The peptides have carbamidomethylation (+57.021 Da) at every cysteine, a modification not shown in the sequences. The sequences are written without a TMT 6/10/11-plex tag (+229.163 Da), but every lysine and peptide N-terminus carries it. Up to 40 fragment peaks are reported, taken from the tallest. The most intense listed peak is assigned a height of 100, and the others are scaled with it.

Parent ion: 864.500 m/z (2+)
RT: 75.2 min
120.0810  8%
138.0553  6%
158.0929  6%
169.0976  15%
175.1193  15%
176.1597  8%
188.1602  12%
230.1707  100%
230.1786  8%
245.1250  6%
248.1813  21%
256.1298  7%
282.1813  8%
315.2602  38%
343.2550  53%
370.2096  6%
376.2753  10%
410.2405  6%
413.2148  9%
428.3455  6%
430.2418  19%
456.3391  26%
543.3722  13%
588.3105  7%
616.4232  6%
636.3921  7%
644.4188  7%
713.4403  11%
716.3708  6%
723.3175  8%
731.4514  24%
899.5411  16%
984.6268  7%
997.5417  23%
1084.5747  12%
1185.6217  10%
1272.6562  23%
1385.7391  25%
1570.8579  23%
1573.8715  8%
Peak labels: 175.12 -> y1 +R, 430.24 -> y4 +PAS, 588.31 -> y6 +GT, 716.37 -> y7 +Q, 997.54 -> y10 +PAL, 1084.57 -> y11 +S, 1185.62 -> y12 +T, 1272.66 -> y13 +S, 1385.74 -> y14 +L, 343.26 -> b1 +L, 456.34 -> b2 +L, 543.37 -> b3 +S, 644.42 -> b4 +T, 731.45 -> b5 +S, 899.54 -> b7 +PA, 158.09 -> y1-NH3, 245.13 -> y2-NH3, 413.21 -> y4-NH3, 713.44 -> b5-H2O, 315.26 -> a1, 428.35 -> a2, 616.42 -> a4, 169.10 -> int. PA, 256.13 -> int. SPA, 282.18 -> int. PAL, 370.21 -> int. ALQG, 410.24 -> int. PALQ, 230.17 -> cleaved tag
Shortlist: {"LLSTSPALQGTPASR": "99%"}
Modified residues: only the fixed ones | Monoisotopic mass: 1726.9780 Da | Share of listed intensity explained: 80% | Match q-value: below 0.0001 | Order taken from the database: P6-A7, G10-T11, P12-S14

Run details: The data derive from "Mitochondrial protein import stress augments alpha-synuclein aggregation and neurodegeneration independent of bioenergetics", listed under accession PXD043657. Source organism: Mus musculus. Sample conditions: material: spinal cord, Triton X-100 insoluble fraction; extract: 0.5% Triton X-100 insoluble fraction. Digestion protease: trypsin. Spectrometer: Orbitrap Fusion Lumos.